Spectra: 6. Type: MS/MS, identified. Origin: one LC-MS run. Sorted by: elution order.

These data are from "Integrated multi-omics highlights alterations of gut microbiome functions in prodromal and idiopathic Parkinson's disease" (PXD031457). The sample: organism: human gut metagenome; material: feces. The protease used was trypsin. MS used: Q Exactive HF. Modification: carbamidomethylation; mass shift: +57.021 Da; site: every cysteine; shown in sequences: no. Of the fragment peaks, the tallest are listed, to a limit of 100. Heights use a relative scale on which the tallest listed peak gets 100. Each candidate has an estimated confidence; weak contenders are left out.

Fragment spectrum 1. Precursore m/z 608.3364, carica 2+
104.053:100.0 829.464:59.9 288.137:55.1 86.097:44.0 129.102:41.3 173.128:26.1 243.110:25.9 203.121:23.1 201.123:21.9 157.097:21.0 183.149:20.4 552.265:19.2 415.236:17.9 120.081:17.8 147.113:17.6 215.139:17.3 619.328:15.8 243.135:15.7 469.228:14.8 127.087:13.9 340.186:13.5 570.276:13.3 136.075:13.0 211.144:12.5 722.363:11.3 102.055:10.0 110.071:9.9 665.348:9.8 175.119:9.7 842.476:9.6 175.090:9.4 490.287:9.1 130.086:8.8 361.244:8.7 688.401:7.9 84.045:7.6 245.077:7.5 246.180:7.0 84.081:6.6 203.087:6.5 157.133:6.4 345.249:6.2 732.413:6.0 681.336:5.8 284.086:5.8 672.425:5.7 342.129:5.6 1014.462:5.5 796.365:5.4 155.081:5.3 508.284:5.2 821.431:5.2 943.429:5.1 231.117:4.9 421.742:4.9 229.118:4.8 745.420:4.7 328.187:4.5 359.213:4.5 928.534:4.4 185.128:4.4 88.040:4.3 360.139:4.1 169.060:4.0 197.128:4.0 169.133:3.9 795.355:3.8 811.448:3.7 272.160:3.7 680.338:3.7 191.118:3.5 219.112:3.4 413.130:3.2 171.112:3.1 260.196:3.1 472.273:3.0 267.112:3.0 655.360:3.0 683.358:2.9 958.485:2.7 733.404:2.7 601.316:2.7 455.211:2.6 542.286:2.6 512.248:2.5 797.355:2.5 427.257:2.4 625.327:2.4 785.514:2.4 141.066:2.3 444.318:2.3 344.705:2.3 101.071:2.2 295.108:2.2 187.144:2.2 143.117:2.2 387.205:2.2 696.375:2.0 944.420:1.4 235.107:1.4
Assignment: GVMVPIEETIK 99%
Peak assignments:
ion	m/z
immonium E-H2O	84.045
immonium K-NH3	84.081
immonium L/I	86.097
immonium E	102.055
immonium M	104.053
a(2)+	129.102
y(1)-NH3+	130.086
y(1)+	147.113
b(2)+	157.097
VP-CO internal	169.133
PI-CO internal	183.149
TI-CO internal	187.144
VP internal	197.128
VM-CO internal	203.121
PI internal	211.144
TI internal	215.139
VM internal	231.117
IE internal	243.135
y(2)+	260.196
b(3)+	288.137
PIE internal	340.186
EET-H2O internal	342.129
a(4)+	359.213
EET internal	360.139
y(3)+	361.244
b(4)+	387.205
y(7)++	415.236
PIEE internal	469.228
y(4)-H2O+	472.273
y(4)+	490.287
PIEET internal	570.276
y(5)-H2O+	601.316
y(5)+	619.328
PIEETI internal	683.358
y(6)+	732.413
y(7)-H2O+	811.448
y(7)+	829.464
y(8)+	928.534

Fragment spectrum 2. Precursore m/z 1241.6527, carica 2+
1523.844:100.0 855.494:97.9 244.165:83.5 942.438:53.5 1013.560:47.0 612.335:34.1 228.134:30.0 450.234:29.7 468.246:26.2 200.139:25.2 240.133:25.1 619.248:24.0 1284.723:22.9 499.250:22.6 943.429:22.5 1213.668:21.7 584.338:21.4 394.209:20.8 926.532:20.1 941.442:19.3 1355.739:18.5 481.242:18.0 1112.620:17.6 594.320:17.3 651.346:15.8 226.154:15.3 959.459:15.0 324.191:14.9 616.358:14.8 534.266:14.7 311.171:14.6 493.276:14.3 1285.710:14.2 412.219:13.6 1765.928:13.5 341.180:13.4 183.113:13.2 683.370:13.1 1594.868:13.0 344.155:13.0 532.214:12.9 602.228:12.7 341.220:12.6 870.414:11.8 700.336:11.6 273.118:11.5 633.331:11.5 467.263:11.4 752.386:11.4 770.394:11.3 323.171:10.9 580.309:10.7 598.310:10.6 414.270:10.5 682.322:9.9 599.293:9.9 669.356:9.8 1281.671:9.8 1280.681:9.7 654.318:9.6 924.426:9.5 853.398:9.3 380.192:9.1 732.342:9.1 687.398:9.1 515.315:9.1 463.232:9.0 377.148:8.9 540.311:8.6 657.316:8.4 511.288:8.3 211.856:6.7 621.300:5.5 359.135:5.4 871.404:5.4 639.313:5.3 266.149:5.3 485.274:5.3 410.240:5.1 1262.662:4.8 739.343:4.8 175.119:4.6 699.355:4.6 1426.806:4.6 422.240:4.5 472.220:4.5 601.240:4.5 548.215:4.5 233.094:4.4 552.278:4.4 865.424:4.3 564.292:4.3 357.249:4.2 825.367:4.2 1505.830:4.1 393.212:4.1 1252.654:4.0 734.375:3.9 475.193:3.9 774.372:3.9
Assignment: QVLSGMTGNAPAAATVSAPAATTGIPK 99%
Peak assignments:
ion	m/z
a(2)+	200.139
y(2)-H2O+	226.154
b(2)+	228.134
MT internal	233.094
APA internal	240.133
y(2)+	244.165
TGN internal	273.118
APAA internal	311.171
b(3)-NH3+	324.191
PAAT internal	341.180
b(3)+	341.220
TGNA internal	344.155
y(3)+	357.249
SGMT internal	377.148
b(4)-H2O+	410.240
PAAAT internal	412.219
y(4)+	414.270
b(5)-H2O+	467.263
b(5)-NH3+	468.246
b(5)+	485.274
PAATTG internal	499.250
PAAATV internal	511.288
y(5)+	515.315
b(6)-H2O+	598.310
b(6)-NH3+	599.293
y(6)+	616.358
y(7)+	687.398
b(7)-H2O+	699.355
b(7)-NH3+	700.336
b(8)+	774.372
y(9)+	855.494
b(9)-H2O+	870.414
b(9)-NH3+	871.404
y(10)+	926.532
b(10)-H2O+	941.442
b(10)-NH3+	942.438
b(10)+	959.459
y(11)+	1013.560
y(12)+	1112.620
y(13)+	1213.668
y(14)+	1284.723
y(15)+	1355.739
y(16)+	1426.806
y(17)-H2O+	1505.830
y(17)+	1523.844
y(18)+	1594.868
y(20)+	1765.928

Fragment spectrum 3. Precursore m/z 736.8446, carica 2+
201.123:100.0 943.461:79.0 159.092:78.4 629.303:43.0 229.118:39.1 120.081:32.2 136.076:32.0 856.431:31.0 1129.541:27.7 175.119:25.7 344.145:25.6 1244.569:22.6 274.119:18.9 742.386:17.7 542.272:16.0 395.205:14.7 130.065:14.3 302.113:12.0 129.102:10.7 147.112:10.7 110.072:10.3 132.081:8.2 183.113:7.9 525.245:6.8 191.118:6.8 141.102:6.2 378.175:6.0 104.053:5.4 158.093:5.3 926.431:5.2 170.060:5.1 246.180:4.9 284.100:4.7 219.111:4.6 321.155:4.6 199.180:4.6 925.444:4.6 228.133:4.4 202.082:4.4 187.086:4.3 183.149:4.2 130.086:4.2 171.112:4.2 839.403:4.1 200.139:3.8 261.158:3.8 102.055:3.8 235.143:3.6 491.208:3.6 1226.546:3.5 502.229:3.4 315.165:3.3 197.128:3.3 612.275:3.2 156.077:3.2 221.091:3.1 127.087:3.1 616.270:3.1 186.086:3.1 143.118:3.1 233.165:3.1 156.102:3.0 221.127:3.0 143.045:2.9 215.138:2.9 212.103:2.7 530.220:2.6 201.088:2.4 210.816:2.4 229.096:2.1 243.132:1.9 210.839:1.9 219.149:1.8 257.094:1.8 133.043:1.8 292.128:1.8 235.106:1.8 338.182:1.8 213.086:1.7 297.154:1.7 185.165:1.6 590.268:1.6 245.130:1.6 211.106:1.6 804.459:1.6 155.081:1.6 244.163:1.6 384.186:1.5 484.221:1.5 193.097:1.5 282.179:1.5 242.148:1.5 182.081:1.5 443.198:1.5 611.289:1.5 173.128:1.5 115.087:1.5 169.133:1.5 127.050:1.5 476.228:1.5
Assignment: DLDWSNLSFGYR 99%
Peak assignments:
ion	m/z
immonium F	120.081
immonium Y	136.076
y(1)-NH3+	158.093
immonium W	159.092
y(1)+	175.119
GY-CO internal	193.097
NL-CO internal	200.139
a(2)+	201.123
SN internal	202.082
b(2)-H2O+	211.106
GY internal	221.091
NL internal	228.133
b(2)+	229.118
SF internal	235.106
WS internal	274.119
SFG internal	292.128
SNL-H2O internal	297.154
DW internal	302.113
SNL internal	315.165
y(2)-NH3+	321.155
y(2)+	338.182
b(3)+	344.145
y(3)-NH3+	378.175
y(3)+	395.205
a(4)+	502.229
y(4)-NH3+	525.245
b(4)+	530.220
y(4)+	542.272
y(5)-H2O+	611.289
y(5)-NH3+	612.275
y(5)+	629.303
y(6)+	742.386
y(7)-NH3+	839.403
y(7)+	856.431
y(8)-H2O+	925.444
y(8)-NH3+	926.431
y(8)+	943.461
y(9)+	1129.541
y(10)+	1244.569

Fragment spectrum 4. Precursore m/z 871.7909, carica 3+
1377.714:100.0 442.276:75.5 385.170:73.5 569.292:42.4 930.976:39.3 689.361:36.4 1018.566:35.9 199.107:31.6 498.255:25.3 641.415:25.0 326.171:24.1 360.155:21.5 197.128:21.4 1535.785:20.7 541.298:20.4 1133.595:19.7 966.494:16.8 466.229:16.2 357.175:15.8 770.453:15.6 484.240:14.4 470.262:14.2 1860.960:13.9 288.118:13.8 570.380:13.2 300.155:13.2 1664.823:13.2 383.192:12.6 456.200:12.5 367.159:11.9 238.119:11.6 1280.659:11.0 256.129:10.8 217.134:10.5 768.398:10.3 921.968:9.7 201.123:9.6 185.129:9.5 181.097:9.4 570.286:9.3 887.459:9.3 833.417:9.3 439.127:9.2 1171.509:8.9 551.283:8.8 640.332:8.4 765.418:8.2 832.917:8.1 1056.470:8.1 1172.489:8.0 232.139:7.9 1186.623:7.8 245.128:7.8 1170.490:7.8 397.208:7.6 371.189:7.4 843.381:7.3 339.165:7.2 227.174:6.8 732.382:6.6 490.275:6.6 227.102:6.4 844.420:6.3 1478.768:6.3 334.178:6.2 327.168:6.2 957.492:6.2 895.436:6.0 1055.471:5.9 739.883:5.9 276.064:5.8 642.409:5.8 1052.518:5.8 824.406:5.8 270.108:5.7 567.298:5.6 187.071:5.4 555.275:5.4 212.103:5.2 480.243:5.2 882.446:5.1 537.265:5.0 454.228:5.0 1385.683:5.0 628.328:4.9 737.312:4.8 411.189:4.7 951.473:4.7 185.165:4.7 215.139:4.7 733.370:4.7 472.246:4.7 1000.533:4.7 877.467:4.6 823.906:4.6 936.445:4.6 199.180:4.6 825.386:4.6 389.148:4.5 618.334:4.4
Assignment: AIPTGEIAPVEGTPFDFTEAKPIGR 99%
Peak assignments:
ion	m/z
PT-H2O internal	181.097
b(2)+	185.129
GE internal	187.071
PV internal	197.128
PT internal	199.107
PF-CO internal	217.134
y(2)+	232.139
PTG-H2O internal	238.119
PF internal	245.128
PTG internal	256.129
TGE-H2O internal	270.108
TGE internal	288.118
GEI internal	300.155
PVE internal	326.171
PFD internal	360.155
GEIA internal	371.189
PVEG internal	383.192
PTGE internal	385.170
APVE internal	397.208
y(4)+	442.276
PVEGT internal	484.240
PTGEI internal	498.255
a(6)+	541.298
b(6)-H2O+	551.283
y(10)++	567.298
b(6)+	569.292
y(6)+	641.415
y(12)++	689.361
PFDFTE internal	737.312
y(13)++	739.883
y(14)++	768.398
y(7)+	770.453
y(15)-H2O++	823.906
y(15)-NH3++	824.406
y(15)++	832.917
y(15)++ isotope	833.417
y(16)++	882.446
y(17)-H2O++	921.968
y(17)++	930.976
y(18)-H2O++	957.492
y(18)++	966.494
y(9)+	1018.566
y(10)+	1133.595
y(11)+	1280.659
y(12)+	1377.714
y(13)+	1478.768
y(14)+	1535.785
y(15)+	1664.823
y(17)+	1860.960

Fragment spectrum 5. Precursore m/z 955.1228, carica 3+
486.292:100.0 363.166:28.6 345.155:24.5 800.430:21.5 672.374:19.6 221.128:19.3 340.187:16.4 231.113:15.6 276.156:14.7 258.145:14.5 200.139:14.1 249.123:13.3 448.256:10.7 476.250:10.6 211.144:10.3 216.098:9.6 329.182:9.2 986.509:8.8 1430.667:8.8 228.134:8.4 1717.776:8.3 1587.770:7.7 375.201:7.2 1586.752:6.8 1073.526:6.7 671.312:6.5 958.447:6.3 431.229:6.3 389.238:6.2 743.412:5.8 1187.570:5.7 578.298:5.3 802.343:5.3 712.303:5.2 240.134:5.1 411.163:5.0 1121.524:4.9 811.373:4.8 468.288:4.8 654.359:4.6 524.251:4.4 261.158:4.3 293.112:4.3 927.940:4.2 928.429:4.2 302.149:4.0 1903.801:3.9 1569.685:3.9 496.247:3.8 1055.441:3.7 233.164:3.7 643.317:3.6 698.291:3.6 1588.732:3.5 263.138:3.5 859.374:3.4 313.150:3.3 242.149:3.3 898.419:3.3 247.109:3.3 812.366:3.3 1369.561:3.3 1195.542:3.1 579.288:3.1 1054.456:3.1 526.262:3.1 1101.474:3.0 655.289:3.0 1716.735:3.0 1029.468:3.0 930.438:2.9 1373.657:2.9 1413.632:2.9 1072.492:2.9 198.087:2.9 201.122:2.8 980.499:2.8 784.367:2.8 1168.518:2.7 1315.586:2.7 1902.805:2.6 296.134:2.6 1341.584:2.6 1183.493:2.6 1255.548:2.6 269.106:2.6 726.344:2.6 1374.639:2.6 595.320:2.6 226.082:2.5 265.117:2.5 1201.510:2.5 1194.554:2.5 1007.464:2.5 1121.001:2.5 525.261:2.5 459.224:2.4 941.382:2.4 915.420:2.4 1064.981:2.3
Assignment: FTNLFLDSAHMGVGGENSWGAWPLEK 99%
Peak assignments:
ion	m/z
TN-H2O internal	198.087
NL-CO internal	200.139
PL internal	211.144
TN internal	216.098
a(2)+	221.128
NL internal	228.134
b(2)-H2O+	231.113
LF-CO internal	233.164
b(2)+	249.123
y(2)-H2O+	258.145
LF internal	261.158
HM internal	269.106
y(2)+	276.156
SAH internal	296.134
TNL internal	329.182
PLE internal	340.187
b(3)-H2O+	345.155
b(3)+	363.166
NLF internal	375.201
y(3)+	389.238
DSAH internal	411.163
a(4)+	448.256
b(4)-NH3+	459.224
y(4)-H2O+	468.288
b(4)+	476.250
y(4)+	486.292
WPLE internal	526.262
y(5)-H2O+	654.359
y(5)+	672.374
y(6)+	743.412
y(7)+	800.430
y(17)++	927.940
b(18)-H2O++	930.438
y(8)+	986.509
y(9)+	1073.526
y(10)+	1187.570
y(22)++	1194.554
y(12)+	1373.657
y(13)-NH3+	1413.632
y(13)+	1430.667
y(15)+	1586.752
y(16)+	1717.776

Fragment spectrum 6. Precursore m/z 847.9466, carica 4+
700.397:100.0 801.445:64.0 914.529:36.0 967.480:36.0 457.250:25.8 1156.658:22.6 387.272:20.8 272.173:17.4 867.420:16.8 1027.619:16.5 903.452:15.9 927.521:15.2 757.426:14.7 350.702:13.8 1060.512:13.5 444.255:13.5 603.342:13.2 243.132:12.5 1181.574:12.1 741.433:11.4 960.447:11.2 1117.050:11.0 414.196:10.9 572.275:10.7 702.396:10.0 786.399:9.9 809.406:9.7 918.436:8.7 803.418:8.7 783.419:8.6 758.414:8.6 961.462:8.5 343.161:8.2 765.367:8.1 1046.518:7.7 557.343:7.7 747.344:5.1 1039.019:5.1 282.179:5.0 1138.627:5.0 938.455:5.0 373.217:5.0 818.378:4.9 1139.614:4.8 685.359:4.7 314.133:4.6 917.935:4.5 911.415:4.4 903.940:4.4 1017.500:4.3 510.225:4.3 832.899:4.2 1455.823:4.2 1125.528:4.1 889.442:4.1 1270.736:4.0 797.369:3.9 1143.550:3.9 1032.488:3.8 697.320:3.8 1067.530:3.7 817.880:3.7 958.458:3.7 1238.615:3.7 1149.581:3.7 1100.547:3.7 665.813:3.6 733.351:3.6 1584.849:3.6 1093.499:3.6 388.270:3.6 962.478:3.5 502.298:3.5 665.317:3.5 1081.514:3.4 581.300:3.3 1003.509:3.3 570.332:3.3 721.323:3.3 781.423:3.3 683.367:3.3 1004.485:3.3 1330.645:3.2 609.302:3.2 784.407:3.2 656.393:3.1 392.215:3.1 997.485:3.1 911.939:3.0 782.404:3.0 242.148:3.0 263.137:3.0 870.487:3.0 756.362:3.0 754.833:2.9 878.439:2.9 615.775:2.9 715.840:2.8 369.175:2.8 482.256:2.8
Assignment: VTVGSVEHPM[Oxidation]LPEHYIQWIELLTPTDVLR 90%
Peak assignments:
ion	m/z
IQ internal	242.148
IE internal	243.132
b(3)-H2O+	282.179
PTD internal	314.133
y(6)++	350.702
y(3)+	387.272
y(7)-H2O++	392.215
y(4)+	502.298
y(5)+	603.342
y(6)-NH3+	683.367
y(6)+	700.397
b(14)-H2O++	756.362
b(14)++	765.367
a(8)+	781.423
y(7)-NH3+	784.407
y(7)+	801.445
b(8)+	809.406
b(16)++	903.452
y(8)+	914.529
b(17)-H2O++	958.458
b(17)++	967.480
y(9)+	1027.619
b(18)++	1060.512
b(19)++	1117.050
y(10)-H2O+	1138.627
y(10)-NH3+	1139.614
y(10)+	1156.658
b(20)++	1181.574
y(12)+	1455.823